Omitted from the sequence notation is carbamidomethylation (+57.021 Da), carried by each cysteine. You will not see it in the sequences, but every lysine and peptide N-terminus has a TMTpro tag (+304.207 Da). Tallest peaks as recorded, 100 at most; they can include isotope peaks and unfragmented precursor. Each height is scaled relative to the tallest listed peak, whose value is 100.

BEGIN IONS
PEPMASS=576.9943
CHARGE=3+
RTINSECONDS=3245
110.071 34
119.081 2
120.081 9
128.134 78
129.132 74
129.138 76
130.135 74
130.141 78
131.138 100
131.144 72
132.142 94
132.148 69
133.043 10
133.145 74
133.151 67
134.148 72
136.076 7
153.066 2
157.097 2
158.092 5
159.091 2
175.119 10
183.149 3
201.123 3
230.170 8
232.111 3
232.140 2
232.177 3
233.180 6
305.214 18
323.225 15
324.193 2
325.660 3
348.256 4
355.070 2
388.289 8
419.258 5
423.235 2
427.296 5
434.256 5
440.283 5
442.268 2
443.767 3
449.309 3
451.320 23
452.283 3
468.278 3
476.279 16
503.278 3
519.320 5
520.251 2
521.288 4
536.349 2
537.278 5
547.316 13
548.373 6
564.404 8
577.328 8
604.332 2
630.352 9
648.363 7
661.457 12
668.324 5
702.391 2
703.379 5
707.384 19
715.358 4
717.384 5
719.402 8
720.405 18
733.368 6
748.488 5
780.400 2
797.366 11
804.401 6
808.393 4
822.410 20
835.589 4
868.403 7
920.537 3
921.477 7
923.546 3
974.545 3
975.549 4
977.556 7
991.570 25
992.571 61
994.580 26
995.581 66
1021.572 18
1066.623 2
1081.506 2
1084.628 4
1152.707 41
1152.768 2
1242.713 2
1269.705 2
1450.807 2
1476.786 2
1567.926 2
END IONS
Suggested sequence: ESM[+15.9949]EAISPLK (prob. 0.90)
Modified residues: oxidation on M3 | Molecular formula: C63[13C]14H131N13[15N]4O24S | Theoretical neutral mass: 1727.9625 Da | Matched intensity: 63% | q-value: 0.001
Matched peaks: 131.138 reporter ion, 132.142 reporter ion, 128.134 reporter ion, 130.141 reporter ion, 129.138 reporter ion, 129.132 reporter ion, 130.135 reporter ion, 133.145 reporter ion, 131.144 reporter ion, 134.148 reporter ion, 132.148 reporter ion, 133.151 reporter ion, 451.320 y1, 305.214 tag ion, 661.457 y3, 797.366 b4, 564.404 y2, 648.363 y9++, 868.403 b5, 804.401 b5-CH4SO, 733.368 b4-CH4SO, 668.324 b3, 434.256 b1, 748.488 y4, 521.288 b2, 503.278 b2-H2O

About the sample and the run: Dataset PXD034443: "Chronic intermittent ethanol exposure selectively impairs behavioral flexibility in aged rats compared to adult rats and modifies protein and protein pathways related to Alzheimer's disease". The analysed material came from Rattus norvegicus. Recorded for this sample: material: hippocampus; time: aged (70 weeks old at start); tmt mix: ethanol gavage and water gavage rats; fraction: 21. The protease used was trypsin. Acquired on Q Exactive HF.